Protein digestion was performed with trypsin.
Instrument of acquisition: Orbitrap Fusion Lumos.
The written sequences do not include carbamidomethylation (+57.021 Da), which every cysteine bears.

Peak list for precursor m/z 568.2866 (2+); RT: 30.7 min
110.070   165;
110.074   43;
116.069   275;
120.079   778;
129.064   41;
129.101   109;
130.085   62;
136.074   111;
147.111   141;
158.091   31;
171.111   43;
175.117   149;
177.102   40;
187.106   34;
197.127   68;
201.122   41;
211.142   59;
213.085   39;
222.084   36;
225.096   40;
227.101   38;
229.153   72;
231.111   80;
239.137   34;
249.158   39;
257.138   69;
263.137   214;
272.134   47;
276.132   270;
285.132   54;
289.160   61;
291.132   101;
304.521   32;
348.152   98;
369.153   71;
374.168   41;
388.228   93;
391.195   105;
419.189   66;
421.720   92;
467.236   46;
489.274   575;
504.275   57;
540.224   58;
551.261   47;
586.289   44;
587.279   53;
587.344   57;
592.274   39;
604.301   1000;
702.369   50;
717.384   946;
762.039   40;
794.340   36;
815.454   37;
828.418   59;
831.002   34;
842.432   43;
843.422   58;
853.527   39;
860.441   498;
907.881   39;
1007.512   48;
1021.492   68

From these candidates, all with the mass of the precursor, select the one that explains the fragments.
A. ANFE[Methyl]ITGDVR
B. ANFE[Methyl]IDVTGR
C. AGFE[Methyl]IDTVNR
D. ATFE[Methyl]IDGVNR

Selected: C, AGFE[Methyl]IDTVNR.

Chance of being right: 90%
Peak labels: 120.079 is Imm-F, 129.064 is b2, 158.091 is y1-NH3, 175.117 is y1, 201.122 is int(TV), 263.137 is int(FE[Methyl]-CO), 272.134 is y2-NH3, 276.132 is b3, 289.160 is y2, 291.132 is int(FE[Methyl]), 348.152 is int(GFE[Methyl]), 388.228 is y3, 391.195 is a4, 419.189 is b4, 421.720 is y7-H2O++, 489.274 is y4, 586.289 is y5-H2O, 587.279 is y5-NH3, 604.301 is y5, 717.384 is y6, 842.432 is y7-H2O, 843.422 is y7-NH3, 860.441 is y7, 1007.512 is y8